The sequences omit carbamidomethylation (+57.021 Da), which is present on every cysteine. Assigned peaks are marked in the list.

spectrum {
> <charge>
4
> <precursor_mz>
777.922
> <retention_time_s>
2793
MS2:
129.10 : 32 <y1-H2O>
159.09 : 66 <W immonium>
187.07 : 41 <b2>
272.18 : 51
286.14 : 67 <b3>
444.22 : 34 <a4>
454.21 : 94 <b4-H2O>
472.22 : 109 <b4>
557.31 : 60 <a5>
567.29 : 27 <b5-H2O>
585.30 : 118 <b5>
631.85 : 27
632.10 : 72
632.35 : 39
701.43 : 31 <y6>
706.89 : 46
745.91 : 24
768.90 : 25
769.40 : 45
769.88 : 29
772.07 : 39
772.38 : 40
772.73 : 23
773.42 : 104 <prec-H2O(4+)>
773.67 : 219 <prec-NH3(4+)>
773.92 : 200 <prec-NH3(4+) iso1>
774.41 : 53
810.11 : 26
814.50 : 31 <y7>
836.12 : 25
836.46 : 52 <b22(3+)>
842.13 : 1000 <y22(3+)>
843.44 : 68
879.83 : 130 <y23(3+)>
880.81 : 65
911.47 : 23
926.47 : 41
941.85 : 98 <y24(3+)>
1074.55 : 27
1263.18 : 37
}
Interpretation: EGVWIPVSLHRPWESSPSIHIVNEVLK
Probability correct: 90%
Mods: none
Cleavages seen: 7 of 26
Observed mass: 3107.659 Da
Order taken from the database: E1-G2, P6-H20, N23-K27

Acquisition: Fragmented by HCD. These are synthetic peptides, not a digest.